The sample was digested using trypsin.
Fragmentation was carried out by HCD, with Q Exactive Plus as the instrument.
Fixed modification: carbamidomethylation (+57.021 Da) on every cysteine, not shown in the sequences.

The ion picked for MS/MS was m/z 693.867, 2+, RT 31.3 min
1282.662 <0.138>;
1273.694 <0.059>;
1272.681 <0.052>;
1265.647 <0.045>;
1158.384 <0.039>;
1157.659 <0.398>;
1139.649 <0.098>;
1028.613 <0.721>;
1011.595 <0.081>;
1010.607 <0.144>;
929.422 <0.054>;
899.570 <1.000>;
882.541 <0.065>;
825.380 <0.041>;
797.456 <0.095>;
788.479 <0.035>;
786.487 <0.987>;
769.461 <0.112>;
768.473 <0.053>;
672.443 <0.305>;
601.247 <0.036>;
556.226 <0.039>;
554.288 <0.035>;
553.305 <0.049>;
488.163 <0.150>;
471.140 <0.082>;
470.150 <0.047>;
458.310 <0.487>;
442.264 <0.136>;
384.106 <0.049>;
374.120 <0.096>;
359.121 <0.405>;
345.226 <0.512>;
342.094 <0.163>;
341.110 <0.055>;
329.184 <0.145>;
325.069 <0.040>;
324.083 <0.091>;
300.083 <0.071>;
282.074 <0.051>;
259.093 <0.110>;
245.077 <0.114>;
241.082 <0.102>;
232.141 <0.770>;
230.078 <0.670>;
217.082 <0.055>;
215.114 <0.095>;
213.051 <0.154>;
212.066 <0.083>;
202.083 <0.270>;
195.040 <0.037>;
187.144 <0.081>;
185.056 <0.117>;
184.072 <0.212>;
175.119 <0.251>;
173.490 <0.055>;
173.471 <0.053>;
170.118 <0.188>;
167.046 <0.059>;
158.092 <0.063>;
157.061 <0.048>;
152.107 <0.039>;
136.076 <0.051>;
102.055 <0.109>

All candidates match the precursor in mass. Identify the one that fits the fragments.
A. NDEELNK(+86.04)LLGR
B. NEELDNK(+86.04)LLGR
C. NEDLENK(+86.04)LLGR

Which one? A, NDEELNK(+86.04)LLGR.

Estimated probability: 0.90
Assigned peaks: 899.570: y_7+, 786.487: y_6+, 232.141: y_2+, 1028.613: y_8+, 230.078: b_2+, 345.226: y_3+, 458.310: y_4+, 359.121: b_3+, 1157.659: y_9+, 672.443: y_5+, 202.083: a_2+, 175.119: y_1+, 342.094: b_3-NH3+, 213.051: b_2-NH3+, 488.163: b_4+, 329.184: NK(+86.04) internal, 1010.607: y_8-H2O+, 442.264: LNK(+86.04) internal, 245.077: DE internal, 769.461: y_6-NH3+, 259.093: EE internal, 102.055: E immonium, 241.082: EE-H2O internal, 1139.649: y_9-H2O+, 374.120: DEE internal, 215.114: y_2-NH3+, 212.066: b_2-H2O+, 471.140: b_4-NH3+, 1011.595: y_8-NH3+, 882.541: y_7-NH3+, 158.092: y_1-NH3+, 1273.694: y_10+ iso1, 341.110: b_3-H2O+, 217.082: DE-CO internal, 929.422: b_7+, 1272.681: y_10+, 470.150: b_4-H2O+, 601.247: b_5+